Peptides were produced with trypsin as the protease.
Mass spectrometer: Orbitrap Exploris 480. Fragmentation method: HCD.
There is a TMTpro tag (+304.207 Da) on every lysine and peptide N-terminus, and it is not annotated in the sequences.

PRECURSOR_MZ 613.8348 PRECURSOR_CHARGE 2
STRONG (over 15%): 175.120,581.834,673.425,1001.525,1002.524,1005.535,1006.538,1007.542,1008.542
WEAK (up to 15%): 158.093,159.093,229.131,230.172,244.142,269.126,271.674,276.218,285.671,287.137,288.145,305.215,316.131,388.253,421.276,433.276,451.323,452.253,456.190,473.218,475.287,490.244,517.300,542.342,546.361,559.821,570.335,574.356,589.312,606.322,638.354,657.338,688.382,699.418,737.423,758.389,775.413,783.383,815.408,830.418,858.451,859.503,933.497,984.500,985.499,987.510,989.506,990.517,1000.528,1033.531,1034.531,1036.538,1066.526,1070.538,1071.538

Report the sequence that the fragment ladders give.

Taking the precursor at m/z 613.8348 with its charge of 2+, we get a neutral mass of 1225.655 Da.

Reading the y ions from the C-terminus, with water plus a proton (19.018) as the start:
y1 175.120: +156.102 = R
y3 490.244: +315.124 = possibly E + W
y4 589.312: +99.068 = V
y5 688.382: +99.070 = V
y6 775.413: +87.031 = S
From: last y ion; to: whole peptide (MH+); difference: 451.25 = M(+15.99) with the terminal +304.21

b series, N-terminal residue first, counted from a proton (1.007):
b1 452.253: +451.246 = M(+15.99) with the terminal +304.21
b3 638.354: +186.101 = possibly S + V
b4 737.423: +99.069 = V
From the last b ion up to MH+ less water: 471.23 = a gap, not read here

Putting the steps together: M[+15.9949]SVV(315.124 Da)R. This is not a full sequence.

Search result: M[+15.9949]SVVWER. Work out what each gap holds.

315.124 Da is WE, whose residues add up to 315.122.
Its calculated mass is 1225.645 Da, and the precursor gives 1225.655.

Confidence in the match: secure, 99%
Assigned peaks:
- 158.093: y1-NH3
- 159.093: imm W
- 175.120: y1
- 287.137: y2-NH3
- 305.215: whole tag
- 452.253: b1
- 473.218: y3-NH3
- 475.287: b2-CH4SO
- 490.244: y3
- 574.356: b3-CH4SO
- 581.834: precursor-CH4SO++
- 589.312: y4
- 638.354: b3
- 673.425: b4-CH4SO
- 688.382: y5
- 737.423: b4
- 758.389: y6-NH3
- 775.413: y6
- 859.503: b5-CH4SO
- 1034.531: b6-H2O